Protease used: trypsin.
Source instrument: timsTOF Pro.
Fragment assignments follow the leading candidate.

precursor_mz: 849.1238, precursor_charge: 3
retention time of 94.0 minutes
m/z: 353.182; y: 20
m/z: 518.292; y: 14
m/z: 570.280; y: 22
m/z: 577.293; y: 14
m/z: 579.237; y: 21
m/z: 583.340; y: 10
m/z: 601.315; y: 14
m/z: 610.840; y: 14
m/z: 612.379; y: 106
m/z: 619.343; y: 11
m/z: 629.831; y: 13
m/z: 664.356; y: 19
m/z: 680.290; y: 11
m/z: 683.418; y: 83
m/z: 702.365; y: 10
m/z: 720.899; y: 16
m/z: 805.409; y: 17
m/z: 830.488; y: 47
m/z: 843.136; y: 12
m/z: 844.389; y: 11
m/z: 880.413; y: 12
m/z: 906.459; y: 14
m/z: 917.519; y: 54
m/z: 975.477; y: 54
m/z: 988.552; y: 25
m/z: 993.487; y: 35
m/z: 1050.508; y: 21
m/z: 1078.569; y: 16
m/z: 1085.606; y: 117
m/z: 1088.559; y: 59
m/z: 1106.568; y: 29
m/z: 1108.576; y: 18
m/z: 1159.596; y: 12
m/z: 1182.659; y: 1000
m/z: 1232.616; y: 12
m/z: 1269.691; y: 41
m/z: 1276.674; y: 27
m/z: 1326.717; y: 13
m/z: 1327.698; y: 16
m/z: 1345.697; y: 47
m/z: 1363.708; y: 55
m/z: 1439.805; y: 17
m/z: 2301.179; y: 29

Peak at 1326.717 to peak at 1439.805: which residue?
For a gap of 113.088, the match is leucine or isoleucine (L/I), with residue mass 113.084.

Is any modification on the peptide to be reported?
No reportable modification.

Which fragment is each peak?
- 612.379: y5+
- 683.418: y6+ +A
- 830.488: y7+ +F
- 917.519: y8+ +S
- 988.552: y9+ +A
- 1085.606: y10+ +P
- 1182.659: y11+ +P
- 1269.691: y12+ +S
- 1326.717: y13+ +G
- 1439.805: y14+ +L
- 518.292: b5+
- 619.343: b6+ +T
- 805.409: b8+ +AD
- 906.459: b9+ +T
- 993.487: b10+ +S
- 1106.568: b11+ +L
- 1276.674: b13+ +LG
- 1363.708: b14+ +S
- 2301.179: y23-H2O+
- 975.477: b10-H2O+
- 1088.559: b11-H2O+
- 1345.697: b14-H2O+
- 1078.569: a11+
- 353.182: int(SPPA)

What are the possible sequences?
{"LLSGFTADTSLLGSPPASFAPLVQR": "confident"}

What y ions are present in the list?
y5, y6, y7, y8, y9, y10, y11, y12, y13 and y14.

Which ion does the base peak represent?
The identity of the m/z 1182.659 peak is y11+: the last 11 residues (PPASFAPLVQR), charge 1+.

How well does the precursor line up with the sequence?
The m/z calculates to 849.1269, so the error is -3.6 ppm.